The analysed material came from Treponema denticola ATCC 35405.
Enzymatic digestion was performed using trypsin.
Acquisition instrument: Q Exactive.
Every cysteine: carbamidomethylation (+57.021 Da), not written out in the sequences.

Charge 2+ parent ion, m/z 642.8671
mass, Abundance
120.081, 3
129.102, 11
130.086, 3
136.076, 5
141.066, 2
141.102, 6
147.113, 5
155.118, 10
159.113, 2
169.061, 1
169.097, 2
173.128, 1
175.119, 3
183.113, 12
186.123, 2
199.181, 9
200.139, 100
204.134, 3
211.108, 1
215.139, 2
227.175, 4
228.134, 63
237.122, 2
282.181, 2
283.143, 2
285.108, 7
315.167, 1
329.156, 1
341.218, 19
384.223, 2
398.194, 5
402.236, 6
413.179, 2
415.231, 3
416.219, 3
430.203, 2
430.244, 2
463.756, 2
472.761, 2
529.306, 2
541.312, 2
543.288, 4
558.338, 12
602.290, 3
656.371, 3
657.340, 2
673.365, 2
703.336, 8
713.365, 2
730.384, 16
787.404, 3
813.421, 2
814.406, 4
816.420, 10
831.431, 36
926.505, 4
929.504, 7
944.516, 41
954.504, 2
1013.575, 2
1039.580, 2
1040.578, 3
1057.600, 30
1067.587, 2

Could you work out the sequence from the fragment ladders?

The precursor at m/z 642.8671, charge 2+, has a neutral mass of 1283.720 Da.

Take water plus a proton (19.018) as the start and read the y series from the C-terminus:
y1 147.113: +128.095 = K
y2 204.134: +57.021 = G
y4 402.236: +198.102 = maybe P + T; order not shown
y5 558.338: +156.102 = R
y6 673.365: +115.027 = D
y7 730.384: +57.019 = G
y8 831.431: +101.047 = T
y9 944.516: +113.085 = L/I
y10 1057.600: +113.084 = L/I
Intact peptide (MH+) less the final y ion: 227.13 = maybe A + R, or L/I + N, or Q + V; order not shown

b-ion series, N-terminus onward, starting at 1.007 (a proton):
b2 228.134: +227.127 = maybe A + R, or L/I + N, or Q + V; order not shown
b3 341.218: +113.084 = L/I

So far the sequence reads <gap 227.127>LLTGDR<gap 198.102>GK, with masses in place of the unread parts. L stands for leucine or isoleucine, which have the same mass.

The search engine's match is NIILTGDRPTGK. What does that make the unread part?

The gap of 227.127 is NI, calculated 227.127.
The gap of 198.102 is PT, calculated 198.100.
Its calculated mass is 1283.720 Da, and the precursor gives 1283.720.

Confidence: almost certain, 99%
Peak labels: 129.102 -> y1-H2O, 130.086 -> y1-NH3, 147.113 -> y1, 186.123 -> y2-H2O, 199.181 -> internal-II-CO, 200.139 -> a2, 204.134 -> y2, 211.108 -> b2-NH3, 215.139 -> internal-LT, 227.175 -> internal-II, 228.134 -> b2, 329.156 -> internal-GDR, 341.218 -> b3, 384.223 -> y4-H2O, 402.236 -> y4, 416.219 -> y8++, 430.203 -> internal-TGDR, 463.756 -> y9-H2O++, 472.761 -> y9++, 529.306 -> y10++, 558.338 -> y5, 673.365 -> y6, 730.384 -> y7, 813.421 -> y8-H2O, 814.406 -> y8-NH3, 831.431 -> y8, 926.505 -> y9-H2O, 944.516 -> y9, 1039.580 -> y10-H2O, 1040.578 -> y10-NH3, 1057.600 -> y10